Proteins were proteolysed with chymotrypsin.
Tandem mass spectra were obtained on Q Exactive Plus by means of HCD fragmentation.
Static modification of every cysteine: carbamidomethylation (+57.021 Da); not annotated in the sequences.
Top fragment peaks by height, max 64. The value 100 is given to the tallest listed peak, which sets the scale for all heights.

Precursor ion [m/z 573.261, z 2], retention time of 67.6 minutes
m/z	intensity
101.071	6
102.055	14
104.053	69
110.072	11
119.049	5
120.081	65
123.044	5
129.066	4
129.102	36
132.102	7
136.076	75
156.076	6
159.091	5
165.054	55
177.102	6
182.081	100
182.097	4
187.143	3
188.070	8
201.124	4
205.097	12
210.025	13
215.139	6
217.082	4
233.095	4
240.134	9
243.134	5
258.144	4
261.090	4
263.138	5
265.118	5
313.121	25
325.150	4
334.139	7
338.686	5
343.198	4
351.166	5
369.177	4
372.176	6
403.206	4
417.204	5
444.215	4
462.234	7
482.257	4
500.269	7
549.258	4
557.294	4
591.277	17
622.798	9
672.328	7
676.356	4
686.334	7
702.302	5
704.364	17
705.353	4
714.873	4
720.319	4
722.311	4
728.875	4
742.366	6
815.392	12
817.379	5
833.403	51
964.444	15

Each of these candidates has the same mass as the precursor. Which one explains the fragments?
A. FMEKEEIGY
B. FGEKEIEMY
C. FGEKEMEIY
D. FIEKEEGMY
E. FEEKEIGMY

Answer: B

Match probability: 0.99
Peaks accounted for: 102.055: immonium E, 104.053: immonium M, 120.081: immonium F, 136.076: immonium Y, 177.102: a2, 182.081: y1, 205.097: b2, 215.139: internal-EI-CO, 233.095: internal-EM-CO, 240.134: internal-EK-H2O, 243.134: internal-EI, 258.144: internal-EK, 261.090: internal-EM, 313.121: y2, 334.139: b3, 372.176: internal-EIE, 417.204: b7(2+), 462.234: b4, 500.269: internal-EKEI, 591.277: b5, 704.364: b6, 815.392: b7-H2O, 833.403: b7, 964.444: b8